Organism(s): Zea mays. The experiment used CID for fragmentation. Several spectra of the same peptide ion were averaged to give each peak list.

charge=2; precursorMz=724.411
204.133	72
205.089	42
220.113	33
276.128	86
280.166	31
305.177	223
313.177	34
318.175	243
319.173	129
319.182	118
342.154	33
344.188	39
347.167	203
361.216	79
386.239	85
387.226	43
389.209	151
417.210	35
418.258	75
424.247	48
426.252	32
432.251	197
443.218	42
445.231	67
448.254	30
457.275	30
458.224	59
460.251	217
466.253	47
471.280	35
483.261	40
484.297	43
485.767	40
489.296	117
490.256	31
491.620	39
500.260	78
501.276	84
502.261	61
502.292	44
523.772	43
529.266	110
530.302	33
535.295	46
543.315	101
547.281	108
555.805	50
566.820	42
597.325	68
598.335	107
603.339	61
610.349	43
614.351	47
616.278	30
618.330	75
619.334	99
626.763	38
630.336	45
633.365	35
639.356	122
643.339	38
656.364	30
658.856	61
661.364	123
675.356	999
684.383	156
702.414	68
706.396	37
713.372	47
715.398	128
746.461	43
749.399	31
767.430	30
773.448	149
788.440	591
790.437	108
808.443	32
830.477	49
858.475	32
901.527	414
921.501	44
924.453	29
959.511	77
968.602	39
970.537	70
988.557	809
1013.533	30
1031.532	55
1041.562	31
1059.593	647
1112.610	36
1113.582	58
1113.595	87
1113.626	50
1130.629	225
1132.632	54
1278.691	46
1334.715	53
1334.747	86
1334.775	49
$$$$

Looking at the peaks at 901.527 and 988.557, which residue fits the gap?
The step is 87.030; serine (S) has residue mass 87.032 and matches it.

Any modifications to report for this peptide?
No modification to report.

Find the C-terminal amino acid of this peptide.
It is lysine (K).

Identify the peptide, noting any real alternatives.
LGFAASLLGEAITGK
Match probability: 99%
Close rivals: none

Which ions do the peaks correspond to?
ion	m/z
y2	204.13
int GFA	276.13
y3	305.18
b3	318.18
b3 isotope	319.18
int GFAA	347.17
a4	361.22
b4	389.21
y4	418.26
a5	432.25
b5	460.25
y5-H2O	471.28
y10-H2O^2+	485.77
y5	489.30
b6-H2O	529.27
y11^2+	530.30
b6	547.28
y6	618.33
y13-H2O^2+	630.34
y13^2+	639.36
y14-H2O^2+	658.86
y7	675.36
prec-H2O^2+	715.40
b8	773.45
y8	788.44
b9	830.48
y9	901.53
b10	959.51
y10-H2O	970.54
y10	988.56
y11-H2O	1041.56
y11	1059.59
y12-H2O	1112.61
y12-NH3	1113.63
y12	1130.63
y14	1334.75

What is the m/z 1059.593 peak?
Ion: y11. m/z: 1059.593. Corresponds to the last 11 residues (ASLLGEAITGK), charge 1+.

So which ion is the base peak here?
m/z 675.356 corresponds to y7, i.e. the last 7 residues (GEAITGK), charge 1+.

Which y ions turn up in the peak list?
y2, y3, y4, y5, y6, y7, y8, y9, y10, y11, y12, y13 and y14.